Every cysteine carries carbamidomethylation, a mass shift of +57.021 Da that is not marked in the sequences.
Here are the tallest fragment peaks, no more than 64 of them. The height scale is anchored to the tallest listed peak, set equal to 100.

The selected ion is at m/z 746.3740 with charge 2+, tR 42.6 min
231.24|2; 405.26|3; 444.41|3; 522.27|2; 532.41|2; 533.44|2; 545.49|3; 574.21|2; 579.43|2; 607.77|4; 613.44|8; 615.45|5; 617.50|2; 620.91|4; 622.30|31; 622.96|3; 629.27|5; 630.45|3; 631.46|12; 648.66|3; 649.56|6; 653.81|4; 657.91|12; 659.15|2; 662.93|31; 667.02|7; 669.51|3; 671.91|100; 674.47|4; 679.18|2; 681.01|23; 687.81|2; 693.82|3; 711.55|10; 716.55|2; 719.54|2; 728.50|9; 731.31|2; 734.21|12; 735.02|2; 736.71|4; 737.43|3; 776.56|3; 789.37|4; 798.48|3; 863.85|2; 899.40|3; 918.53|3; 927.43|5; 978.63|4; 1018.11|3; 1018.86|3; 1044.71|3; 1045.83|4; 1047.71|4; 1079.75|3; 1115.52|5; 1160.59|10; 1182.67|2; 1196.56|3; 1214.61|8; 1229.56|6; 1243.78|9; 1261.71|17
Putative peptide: KDSLTEDEELTVL (confidence 99%)
Mods: none
Cleavages seen: 9 of 12
Protein: Uncharacterized protein YqeY (yqeY, P54464)
Protein's organism: Bacillus subtilis
Order not shown by the fragments: K1-L4
Peak labels: 231.24 (y2); 444.41 (b4); 545.49 (b5); 622.30 (b11-H2O^2+); 631.46 (b11^2+); 671.91 (b12-H2O^2+); 674.47 (b6); 681.01 (b12^2+); 789.37 (b7); 918.53 (b8); 1047.71 (b9); 1160.59 (b10); 1243.78 (b11-H2O); 1261.71 (b11)

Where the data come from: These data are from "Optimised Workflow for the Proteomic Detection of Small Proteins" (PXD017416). Taxon: Bacillus subtilis subsp. subtilis str. 168. Sample details: strain: 168 trp+; material: cells (intracellular proteins); extract: Lys-C digest; method: LTQ Orbitrap Elite, CID. How were the ions fragmented? By CID. The fragment scans are low resolution (about ±0.5 m/z).